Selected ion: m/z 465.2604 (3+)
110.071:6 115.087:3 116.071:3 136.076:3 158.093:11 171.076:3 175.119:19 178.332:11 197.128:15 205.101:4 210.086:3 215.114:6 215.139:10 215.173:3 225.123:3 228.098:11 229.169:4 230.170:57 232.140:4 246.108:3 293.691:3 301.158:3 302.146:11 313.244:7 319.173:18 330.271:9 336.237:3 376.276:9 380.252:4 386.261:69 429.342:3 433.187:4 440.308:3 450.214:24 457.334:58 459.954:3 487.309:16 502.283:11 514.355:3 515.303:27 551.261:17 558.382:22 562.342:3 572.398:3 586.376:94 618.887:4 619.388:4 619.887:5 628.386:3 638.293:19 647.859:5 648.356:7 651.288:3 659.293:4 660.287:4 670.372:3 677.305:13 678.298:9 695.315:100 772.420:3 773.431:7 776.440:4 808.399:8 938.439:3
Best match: VK[+229.1629]EIGSTMSGR
Confidence: almost certain
Modifications: a TMT 6/10/11-plex tag on K2
Backbone bonds with an ion: 10 of 10
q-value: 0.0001
Organism: Homo sapiens
Residues the ladder does not order: none
Peak assignments: 695.315 is y7 | 586.376 is b3 | 457.334 is b2 | 230.170 is tag ion | 450.214 is y4 | 558.382 is a3 | 638.293 is y6 | 175.119 is y1 | 319.173 is y3 | 551.261 is y5 | 487.309 is internal K[+229.1629]E | 677.305 is y7-H2O | 302.146 is y3-NH3 | 228.098 is internal GST-H2O | 158.093 is y1-NH3 | 808.399 is y8 | 648.356 is y10++ isotope | 215.114 is y2-NH3 | 647.859 is y10++ | 433.187 is y4-NH3 | 232.140 is y2 | 229.169 is b2++ | 440.308 is b2-NH3 | 293.691 is b3++ | 301.158 is y3-H2O | 429.342 is a2 | 246.108 is internal GST

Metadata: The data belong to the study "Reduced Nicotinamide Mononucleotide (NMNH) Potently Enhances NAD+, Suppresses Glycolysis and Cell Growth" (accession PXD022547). Species of origin: Homo sapiens. Experimental condition: material: cultured cells. Enzymatic digestion was performed using trypsin. Spectra were recorded on Orbitrap Fusion Lumos using HCD fragmentation.